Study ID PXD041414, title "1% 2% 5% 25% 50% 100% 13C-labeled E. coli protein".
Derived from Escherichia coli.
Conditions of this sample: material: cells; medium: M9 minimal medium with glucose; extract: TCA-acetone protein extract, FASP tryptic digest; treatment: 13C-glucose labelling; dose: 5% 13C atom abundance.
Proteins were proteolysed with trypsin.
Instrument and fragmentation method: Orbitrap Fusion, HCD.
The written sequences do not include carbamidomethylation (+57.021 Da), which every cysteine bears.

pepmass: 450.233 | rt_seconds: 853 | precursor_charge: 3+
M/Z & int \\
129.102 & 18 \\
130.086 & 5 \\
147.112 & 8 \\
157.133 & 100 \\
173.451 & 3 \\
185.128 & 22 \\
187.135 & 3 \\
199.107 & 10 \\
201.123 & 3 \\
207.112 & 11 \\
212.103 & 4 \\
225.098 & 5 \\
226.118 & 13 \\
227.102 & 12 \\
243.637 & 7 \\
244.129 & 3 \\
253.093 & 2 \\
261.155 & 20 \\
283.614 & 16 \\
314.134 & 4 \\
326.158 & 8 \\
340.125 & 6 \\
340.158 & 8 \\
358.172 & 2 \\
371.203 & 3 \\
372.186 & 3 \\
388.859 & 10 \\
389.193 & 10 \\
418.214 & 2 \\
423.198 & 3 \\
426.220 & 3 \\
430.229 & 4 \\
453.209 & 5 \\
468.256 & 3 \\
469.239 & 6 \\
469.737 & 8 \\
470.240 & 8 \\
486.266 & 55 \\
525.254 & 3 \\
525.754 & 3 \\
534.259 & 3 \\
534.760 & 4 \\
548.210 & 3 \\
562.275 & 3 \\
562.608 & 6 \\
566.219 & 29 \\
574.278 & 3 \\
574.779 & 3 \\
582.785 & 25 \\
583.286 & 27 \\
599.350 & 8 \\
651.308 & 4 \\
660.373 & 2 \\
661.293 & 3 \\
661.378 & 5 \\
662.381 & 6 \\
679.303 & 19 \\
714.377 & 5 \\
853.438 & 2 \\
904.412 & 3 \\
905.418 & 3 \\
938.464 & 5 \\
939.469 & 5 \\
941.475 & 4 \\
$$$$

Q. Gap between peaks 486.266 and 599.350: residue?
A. Observed difference: 113.084. Matching residue: leucine or isoleucine (L/I). Residue mass: 113.084.

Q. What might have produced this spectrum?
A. ALPESHDIPQNK (confidence 0.99)

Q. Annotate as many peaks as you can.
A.
* 129.102 = y1-H2O
* 130.086 = y1-NH3
* 147.112 = y1
* 157.133 = a2
* 185.128 = b2
* 199.107 = internal PE-CO
* 225.098 = internal SH
* 226.118 = internal PQ
* 227.102 = internal PE
* 243.637 = y4²⁺
* 244.129 = y2-NH3
* 253.093 = internal HD
* 261.155 = y2
* 314.134 = internal PES
* 340.125 = internal SHD
* 340.158 = internal PQN
* 371.203 = y3-H2O
* 372.186 = y3-NH3
* 388.859 = y10³⁺
* 389.193 = y10³⁺ 13C
* 426.220 = y7²⁺
* 453.209 = internal SHDI
* 468.256 = y4-H2O
* 469.239 = y4-NH3
* 469.737 = y8²⁺
* 470.240 = y8²⁺ 13C
* 486.266 = y4
* 525.254 = y9-H2O²⁺
* 525.754 = y9-H2O²⁺ 13C
* 534.259 = y9²⁺
* 534.760 = y9²⁺ 13C
* 566.219 = internal PESHD
* 582.785 = y10²⁺
* 583.286 = y10²⁺ 13C
* 599.350 = y5
* 679.303 = internal PESHDI
* 714.377 = y6
* 938.464 = y8
* 939.469 = y8 13C